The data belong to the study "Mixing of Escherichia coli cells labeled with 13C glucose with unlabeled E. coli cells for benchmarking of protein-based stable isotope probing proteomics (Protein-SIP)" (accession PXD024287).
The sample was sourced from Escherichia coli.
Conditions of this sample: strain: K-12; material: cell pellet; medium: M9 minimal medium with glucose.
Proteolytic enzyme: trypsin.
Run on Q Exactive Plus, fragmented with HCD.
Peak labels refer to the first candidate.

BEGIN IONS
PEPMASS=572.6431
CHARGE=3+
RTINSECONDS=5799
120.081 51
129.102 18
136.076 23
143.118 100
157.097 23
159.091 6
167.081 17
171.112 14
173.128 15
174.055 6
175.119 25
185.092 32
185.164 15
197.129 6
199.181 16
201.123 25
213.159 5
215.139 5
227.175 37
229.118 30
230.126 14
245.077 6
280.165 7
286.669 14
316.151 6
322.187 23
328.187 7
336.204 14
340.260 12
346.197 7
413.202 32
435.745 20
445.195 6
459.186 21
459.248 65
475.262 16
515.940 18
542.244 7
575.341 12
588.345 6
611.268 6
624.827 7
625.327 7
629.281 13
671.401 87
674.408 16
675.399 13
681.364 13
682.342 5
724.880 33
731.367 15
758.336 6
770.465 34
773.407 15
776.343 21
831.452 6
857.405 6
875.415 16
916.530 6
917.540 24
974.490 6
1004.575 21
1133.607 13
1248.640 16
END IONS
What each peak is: Imm-F 120.081, a2 143.118, int PS-CO 157.097, int PS-H2O 167.081, b2 171.112, int SL-CO 173.128, y1 175.119, int PS 185.092, int VI-CO 185.164, int SL 201.123, int VI 213.159, int LD 229.118, y3++ 230.126, int DE 245.077, y4++ 286.669, int SLD 316.151, y2 322.187, y5++ 336.204, int PSLD 413.202, int SLDE 445.195, y3 459.248, y13+++ 515.940, int PSLDE 542.244, y10++ 624.827, y10++ isotope 625.327, int PSLDES 629.281, y5 671.401, y11++ 681.364, y12++ 724.880, y6 770.465, y13++ 773.407, y7 917.540, y8 1004.575, y9 1133.607, y10 1248.640
First choice: GIPSLDESFVVIHFR (0.99)
Modified residues: none; Elemental formula: C80H122N20O22; Error: +1.9 ppm; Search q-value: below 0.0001; Protein: Probable phosphoribulokinase (prkB, P0AEX5); Precursor neutral mass: 1714.907 Da